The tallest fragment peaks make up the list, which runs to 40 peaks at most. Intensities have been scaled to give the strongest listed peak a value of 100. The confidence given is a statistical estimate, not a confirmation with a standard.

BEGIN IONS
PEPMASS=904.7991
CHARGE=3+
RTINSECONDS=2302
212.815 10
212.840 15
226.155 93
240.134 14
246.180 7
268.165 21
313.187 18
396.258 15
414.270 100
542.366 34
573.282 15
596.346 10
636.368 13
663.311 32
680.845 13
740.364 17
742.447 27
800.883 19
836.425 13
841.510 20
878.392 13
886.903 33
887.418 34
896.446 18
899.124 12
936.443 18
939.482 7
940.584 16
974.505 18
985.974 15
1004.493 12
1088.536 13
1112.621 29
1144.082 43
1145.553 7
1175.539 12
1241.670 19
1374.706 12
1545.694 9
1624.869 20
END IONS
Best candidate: (ac)-ASPKPEIAHDGPTQEGDVVAEKPAVK (0.90)
Mods: acetylation on the N-terminus
Elemental formula: C118H190N32O41
Monoisotopic mass: 2711.3766 Da
Cleavages seen: 11 of 25
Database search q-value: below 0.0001
Source protein: Uncharacterized protein (DPMN_130614, A0A9D4HBB2)
Position in protein: 2-27
Measured neutral mass: 2711.375 Da
Identified fragments:
- 246.180: y2
- 414.270: y4
- 542.366: y5
- 742.447: y7
- 841.510: y8
- 940.584: y9
- 1112.621: y11
- 1241.670: y12
- 1624.869: y16
- 1144.082: y22^2
- 1088.536: b10
- 1145.553: b11
- 573.282: b11^2
- 800.883: b15^2
- 886.903: b17^2
- 936.443: b18^2
- 985.974: b19^2
- 396.258: y4-H2O
- 878.392: b17-NH3^2
- 899.124: precursor-NH3^3
- 226.155: internal-PK
- 268.165: internal-PAV
- 313.187: internal-SPK
- 636.368: internal-PKPEIA
- 663.311: internal-PEIAHD

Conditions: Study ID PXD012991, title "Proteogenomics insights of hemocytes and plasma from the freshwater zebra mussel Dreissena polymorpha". The sample was taken from Dreissena polymorpha. The protease used was trypsin. Spectra from Q Exactive.